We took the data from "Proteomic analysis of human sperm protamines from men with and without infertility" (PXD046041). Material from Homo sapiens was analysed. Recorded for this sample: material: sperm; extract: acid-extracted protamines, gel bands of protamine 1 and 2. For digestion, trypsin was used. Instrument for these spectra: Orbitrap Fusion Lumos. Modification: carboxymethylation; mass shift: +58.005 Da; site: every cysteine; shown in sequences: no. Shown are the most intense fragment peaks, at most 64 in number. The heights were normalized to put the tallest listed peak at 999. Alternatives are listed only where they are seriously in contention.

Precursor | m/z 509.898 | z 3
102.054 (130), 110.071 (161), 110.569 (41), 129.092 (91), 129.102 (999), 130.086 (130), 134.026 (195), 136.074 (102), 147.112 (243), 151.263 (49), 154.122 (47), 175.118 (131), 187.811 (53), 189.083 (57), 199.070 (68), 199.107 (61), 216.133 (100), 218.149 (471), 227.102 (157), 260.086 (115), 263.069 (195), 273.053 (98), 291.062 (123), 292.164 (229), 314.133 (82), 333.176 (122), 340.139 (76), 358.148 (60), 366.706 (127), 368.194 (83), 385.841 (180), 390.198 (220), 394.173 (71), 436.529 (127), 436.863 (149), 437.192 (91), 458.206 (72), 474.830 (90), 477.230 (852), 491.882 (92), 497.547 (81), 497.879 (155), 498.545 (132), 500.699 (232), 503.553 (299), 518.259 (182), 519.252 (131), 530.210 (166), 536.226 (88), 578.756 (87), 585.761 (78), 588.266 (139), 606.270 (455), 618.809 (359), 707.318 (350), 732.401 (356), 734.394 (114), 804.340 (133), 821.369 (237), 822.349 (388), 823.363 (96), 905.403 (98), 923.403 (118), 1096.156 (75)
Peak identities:
y_1 +K	147.112
y_2 +A	218.149
y_3 +D	333.176
y_4 +G	390.198
y_5 +S	477.230
y_6 +E	606.270
y_7 +T	707.318
y_8 +D	822.349
y_9 +T	923.403
b_2 +KY	292.164
b_4 +PE	518.259
b_7 +STD	821.369
y_1-H2O	129.102
y_1-NH3	130.086
b_5-NH3	588.266
b_7-NH3	804.340
internal PE-CO	199.107
internal PE	227.102
internal SGD	260.086
internal PES	314.133
internal PESTD	530.210
imm. E	102.054
imm. Y	136.074
Assignment: KYPESTDTESGDAK (99%)
Chemical formula: C63H98N16O28
Monoisotopic mass: 1526.6736 Da
Share of listed intensity explained: 55%
Bonds covered: 11 of 13
Organism: Homo sapiens
Neutral mass: 1526.672 Da
Order not fixed by the main ion series: K1-Y2, P3-E4